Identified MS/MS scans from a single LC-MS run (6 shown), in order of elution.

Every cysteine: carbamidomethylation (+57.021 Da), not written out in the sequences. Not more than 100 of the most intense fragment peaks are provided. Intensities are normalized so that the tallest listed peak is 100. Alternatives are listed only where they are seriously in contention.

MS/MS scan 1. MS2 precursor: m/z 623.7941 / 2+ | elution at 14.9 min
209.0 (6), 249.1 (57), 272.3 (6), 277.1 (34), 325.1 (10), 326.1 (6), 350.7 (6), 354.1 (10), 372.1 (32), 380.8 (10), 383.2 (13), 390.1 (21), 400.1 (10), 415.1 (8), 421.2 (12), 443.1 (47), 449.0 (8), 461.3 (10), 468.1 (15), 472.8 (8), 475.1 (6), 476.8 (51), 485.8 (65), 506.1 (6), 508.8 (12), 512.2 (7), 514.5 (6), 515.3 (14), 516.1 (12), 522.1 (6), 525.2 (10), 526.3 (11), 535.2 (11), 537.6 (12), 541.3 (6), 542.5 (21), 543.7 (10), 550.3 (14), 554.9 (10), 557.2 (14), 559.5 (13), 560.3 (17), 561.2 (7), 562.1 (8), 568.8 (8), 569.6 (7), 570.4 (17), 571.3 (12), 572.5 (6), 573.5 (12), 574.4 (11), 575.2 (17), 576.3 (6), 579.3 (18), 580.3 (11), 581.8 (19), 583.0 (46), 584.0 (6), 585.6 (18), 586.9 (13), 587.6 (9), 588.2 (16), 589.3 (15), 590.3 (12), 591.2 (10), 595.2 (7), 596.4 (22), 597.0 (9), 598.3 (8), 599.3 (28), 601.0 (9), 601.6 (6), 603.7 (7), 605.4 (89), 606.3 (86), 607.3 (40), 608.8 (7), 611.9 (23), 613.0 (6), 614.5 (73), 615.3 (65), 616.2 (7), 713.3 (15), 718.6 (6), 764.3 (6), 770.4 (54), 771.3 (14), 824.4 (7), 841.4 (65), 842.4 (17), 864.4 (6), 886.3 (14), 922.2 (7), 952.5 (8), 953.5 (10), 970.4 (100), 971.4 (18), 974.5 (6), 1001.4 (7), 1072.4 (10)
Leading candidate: YIEAGNSEHAR (confidence 99%)
Elemental formula: C52H79N17O19; Bonds covered: 9 of 10; Order not fixed by the main ion series: Y1-I2
Peak labels: 249.1 a2+, 277.1 b2+, 383.2 y3+, 421.2 y8++, 485.8 y9++, 512.2 y4+, 599.3 y5+, 614.5 p-H2O++, 713.3 y6+, 770.4 y7+, 771.3 y7+ iso1, 824.4 y8-NH3+, 841.4 y8+, 842.4 y8+ iso1, 864.4 b8+, 970.4 y9+, 971.4 y9+ iso1, 1001.4 b9+, 1072.4 b10+

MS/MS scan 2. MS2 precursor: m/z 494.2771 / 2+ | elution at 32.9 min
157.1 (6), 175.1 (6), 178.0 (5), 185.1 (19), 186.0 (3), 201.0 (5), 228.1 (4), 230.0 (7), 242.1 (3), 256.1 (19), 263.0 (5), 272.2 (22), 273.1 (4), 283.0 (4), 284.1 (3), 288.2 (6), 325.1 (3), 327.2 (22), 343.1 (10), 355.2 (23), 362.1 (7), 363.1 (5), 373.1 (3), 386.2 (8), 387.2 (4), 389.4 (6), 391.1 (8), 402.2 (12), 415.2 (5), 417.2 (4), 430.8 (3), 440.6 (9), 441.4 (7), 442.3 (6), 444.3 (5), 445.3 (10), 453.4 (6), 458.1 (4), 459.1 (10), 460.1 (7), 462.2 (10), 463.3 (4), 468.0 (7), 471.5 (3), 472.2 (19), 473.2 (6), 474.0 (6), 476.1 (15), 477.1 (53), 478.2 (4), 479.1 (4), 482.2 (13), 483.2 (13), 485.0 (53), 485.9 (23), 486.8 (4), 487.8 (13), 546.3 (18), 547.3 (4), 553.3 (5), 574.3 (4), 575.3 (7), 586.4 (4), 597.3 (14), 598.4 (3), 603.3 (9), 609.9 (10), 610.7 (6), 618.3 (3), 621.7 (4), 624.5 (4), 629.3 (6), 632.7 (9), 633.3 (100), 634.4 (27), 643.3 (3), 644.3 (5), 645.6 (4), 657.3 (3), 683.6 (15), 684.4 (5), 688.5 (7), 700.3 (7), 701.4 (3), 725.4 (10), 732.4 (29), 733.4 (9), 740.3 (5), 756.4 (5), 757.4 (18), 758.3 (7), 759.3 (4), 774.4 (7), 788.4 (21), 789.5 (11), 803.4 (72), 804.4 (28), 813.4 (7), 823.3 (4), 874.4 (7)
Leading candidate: LAAVSEEIR (confidence 99%)
Elemental formula: C42H74N12O15; Bonds covered: 8 of 8; Order not fixed by the main ion series: none
Peak labels: 175.1 y1+, 185.1 b2+, 228.1 a3+, 256.1 b3+, 288.2 y2+, 327.2 a4+, 355.2 b4+, 402.2 y7++, 417.2 y3+, 485.0 p-H2O++, 546.3 y4+, 547.3 y4+ iso1, 553.3 b6-H2O+, 633.3 y5+, 634.4 y5+ iso1, 700.3 b7+, 701.4 b7+ iso1, 732.4 y6+, 733.4 y6+ iso1, 803.4 y7+, 804.4 y7+ iso1, 813.4 b8+, 874.4 y8+

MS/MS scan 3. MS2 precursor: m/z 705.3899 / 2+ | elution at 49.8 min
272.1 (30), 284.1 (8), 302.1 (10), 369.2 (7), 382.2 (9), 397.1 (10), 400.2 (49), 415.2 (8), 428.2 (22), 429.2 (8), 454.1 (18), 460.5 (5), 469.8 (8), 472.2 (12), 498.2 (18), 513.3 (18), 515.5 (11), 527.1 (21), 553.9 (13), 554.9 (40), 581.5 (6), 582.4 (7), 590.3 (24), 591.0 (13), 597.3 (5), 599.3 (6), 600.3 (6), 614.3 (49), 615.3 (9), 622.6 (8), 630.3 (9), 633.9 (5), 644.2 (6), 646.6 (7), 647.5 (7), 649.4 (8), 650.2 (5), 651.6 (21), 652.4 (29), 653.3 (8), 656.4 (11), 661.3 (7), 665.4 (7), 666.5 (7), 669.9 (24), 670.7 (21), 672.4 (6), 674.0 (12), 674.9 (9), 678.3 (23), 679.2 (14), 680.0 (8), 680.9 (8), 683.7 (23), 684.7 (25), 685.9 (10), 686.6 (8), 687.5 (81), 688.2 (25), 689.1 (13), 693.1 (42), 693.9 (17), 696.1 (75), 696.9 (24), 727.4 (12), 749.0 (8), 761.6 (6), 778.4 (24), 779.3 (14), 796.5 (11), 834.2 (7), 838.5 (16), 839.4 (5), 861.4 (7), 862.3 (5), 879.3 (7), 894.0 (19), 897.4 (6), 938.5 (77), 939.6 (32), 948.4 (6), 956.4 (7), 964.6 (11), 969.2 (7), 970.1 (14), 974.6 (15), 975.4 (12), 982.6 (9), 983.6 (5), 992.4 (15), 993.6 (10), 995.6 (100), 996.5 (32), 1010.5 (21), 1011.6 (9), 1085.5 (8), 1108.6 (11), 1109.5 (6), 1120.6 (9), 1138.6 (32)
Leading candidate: ETALGPNLTIQPR (confidence 99%)
Elemental formula: C61H104N18O20; Bonds covered: 8 of 12; Order not fixed by the main ion series: E1-A3, P6-N7, P12-R13
Peak labels: 272.1 y2+, 284.1 b3-H2O+, 302.1 b3+, 382.2 y3-H2O+, 397.1 b4-H2O+, 400.2 y3+, 415.2 b4+, 469.8 y8++, 472.2 b5+, 498.2 y9++, 513.3 y4+, 554.9 y10++, 597.3 y5-NH3+, 614.3 y5+, 615.3 y5+ iso1, 665.4 b7-H2O+, 696.1 p-H2O++, 727.4 y6+, 778.4 b8-H2O+, 779.3 b8-H2O+ iso1, 796.5 b8+, 897.4 b9+, 938.5 y8+, 939.6 y8+ iso1, 995.6 y9+, 996.5 y9+ iso1, 1010.5 b10+, 1011.6 b10+ iso1, 1108.6 y10+, 1109.5 y10+ iso1, 1120.6 b11-H2O+, 1138.6 b11+

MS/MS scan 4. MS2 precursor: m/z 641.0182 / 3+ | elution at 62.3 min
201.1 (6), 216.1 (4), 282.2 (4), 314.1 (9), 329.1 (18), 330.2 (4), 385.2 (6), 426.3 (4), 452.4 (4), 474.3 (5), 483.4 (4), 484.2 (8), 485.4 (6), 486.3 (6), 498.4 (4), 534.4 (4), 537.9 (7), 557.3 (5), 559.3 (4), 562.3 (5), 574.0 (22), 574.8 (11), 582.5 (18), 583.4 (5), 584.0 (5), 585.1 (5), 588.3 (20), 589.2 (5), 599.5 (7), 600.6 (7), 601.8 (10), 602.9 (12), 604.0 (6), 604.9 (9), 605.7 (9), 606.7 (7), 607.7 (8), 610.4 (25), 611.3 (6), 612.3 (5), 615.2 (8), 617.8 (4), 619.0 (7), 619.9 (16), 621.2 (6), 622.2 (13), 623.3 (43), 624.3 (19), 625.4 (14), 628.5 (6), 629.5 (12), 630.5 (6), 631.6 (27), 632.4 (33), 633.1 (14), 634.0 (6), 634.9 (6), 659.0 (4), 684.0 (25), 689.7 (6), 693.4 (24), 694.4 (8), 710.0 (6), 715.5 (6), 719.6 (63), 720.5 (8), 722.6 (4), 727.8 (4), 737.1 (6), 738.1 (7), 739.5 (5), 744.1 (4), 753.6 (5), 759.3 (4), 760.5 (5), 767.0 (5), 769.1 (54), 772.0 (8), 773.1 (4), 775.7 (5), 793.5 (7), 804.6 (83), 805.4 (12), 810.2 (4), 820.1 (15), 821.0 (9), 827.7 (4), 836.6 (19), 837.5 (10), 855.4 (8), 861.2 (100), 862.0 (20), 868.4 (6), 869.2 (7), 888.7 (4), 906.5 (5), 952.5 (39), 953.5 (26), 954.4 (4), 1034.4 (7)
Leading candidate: AEIAVAYEGLYDKPLLR (confidence 99%)
Elemental formula: C89H141N21O26; Bonds covered: 6 of 16; Order not fixed by the main ion series: A1-E2, Y7-K13, P14-R17
Peak labels: 314.1 b3+, 385.2 b4+, 484.2 b5+, 498.4 y4+, 684.0 y11++, 719.6 y12++, 769.1 y13++, 804.6 y14++, 861.2 y15++

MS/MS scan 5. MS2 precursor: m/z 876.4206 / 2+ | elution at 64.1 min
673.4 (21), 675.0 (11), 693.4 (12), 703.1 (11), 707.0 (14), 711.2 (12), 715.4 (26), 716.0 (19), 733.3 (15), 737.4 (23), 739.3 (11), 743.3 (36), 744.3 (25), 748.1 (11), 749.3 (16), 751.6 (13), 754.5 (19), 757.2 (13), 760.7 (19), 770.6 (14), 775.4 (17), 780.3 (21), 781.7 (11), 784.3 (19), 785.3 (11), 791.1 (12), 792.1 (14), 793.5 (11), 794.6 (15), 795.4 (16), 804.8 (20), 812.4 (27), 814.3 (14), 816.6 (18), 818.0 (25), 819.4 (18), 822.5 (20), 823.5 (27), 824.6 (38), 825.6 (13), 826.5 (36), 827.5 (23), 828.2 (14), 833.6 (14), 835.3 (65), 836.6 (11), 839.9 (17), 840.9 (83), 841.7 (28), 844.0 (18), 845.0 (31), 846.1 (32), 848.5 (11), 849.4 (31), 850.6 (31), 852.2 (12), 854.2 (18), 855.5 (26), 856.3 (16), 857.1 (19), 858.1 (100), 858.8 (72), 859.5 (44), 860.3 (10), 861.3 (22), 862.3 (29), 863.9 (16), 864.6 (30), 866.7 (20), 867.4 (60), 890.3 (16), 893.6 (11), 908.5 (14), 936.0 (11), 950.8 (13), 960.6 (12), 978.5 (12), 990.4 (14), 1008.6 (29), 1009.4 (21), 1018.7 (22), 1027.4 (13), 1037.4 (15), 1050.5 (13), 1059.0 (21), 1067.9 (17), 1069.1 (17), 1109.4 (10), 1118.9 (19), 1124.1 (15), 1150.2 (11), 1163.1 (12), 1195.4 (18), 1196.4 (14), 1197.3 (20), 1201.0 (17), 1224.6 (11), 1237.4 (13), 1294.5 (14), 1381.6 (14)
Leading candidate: AGEISVSAEEEFNIEK (confidence 90%)
Elemental formula: C75H118N18O30; Bonds covered: 6 of 15; Order not fixed by the main ion series: G2-I4, S7-A8, E10-K16
Peak labels: 715.4 b8+, 826.5 b9-H2O+, 827.5 b9-H2O+ iso1, 840.9 y15++, 867.4 p-H2O++, 908.5 y7+, 1037.4 y8+, 1195.4 y10+, 1196.4 y10+ iso1, 1294.5 y11+, 1381.6 y12+

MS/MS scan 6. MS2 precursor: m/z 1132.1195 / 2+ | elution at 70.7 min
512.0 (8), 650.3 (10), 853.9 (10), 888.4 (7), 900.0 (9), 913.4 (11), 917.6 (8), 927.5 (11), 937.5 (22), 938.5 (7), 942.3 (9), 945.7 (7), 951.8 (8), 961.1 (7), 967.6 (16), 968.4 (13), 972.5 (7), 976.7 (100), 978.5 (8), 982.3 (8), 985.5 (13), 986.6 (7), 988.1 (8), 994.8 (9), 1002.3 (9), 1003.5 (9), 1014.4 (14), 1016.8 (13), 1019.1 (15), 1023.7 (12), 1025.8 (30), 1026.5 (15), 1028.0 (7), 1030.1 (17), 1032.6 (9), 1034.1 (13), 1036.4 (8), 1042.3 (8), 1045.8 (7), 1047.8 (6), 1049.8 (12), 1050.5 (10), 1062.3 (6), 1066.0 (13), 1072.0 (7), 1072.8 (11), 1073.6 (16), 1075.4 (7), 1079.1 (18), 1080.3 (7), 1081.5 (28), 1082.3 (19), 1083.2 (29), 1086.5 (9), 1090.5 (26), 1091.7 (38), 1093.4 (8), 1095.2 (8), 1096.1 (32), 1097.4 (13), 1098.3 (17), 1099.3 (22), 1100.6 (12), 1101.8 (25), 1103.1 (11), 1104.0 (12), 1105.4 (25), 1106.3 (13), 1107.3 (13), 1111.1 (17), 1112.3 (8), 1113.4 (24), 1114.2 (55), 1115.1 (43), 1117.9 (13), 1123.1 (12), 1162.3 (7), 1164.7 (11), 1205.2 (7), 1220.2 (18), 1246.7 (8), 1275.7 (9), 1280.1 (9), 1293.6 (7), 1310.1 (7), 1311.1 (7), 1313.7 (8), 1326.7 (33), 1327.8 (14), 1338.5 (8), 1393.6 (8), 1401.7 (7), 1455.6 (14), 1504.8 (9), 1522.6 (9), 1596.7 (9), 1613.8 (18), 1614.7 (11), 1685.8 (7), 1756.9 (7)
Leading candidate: VLVPVAAGTEPVEAAATADVLNR (confidence 90%)
Elemental formula: C99H167N27O33; Bonds covered: 5 of 22; Order not fixed by the main ion series: V1-L2, P4-A7, G8-T9, P11-R23
Peak labels: 650.3 b7+, 913.4 y9-NH3+, 937.5 b10+, 938.5 b10+ iso1, 976.7 y20++, 1025.8 y21++, 1123.1 p-H2O++, 1326.7 y13+, 1327.8 y13+ iso1, 1455.6 y14+, 1596.7 y16-NH3+, 1613.8 y16+, 1614.7 y16+ iso1

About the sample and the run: Protein cleavage by trypsin. Fragmentation: CID. MS2 resolution: low (0.5 m/z tolerance).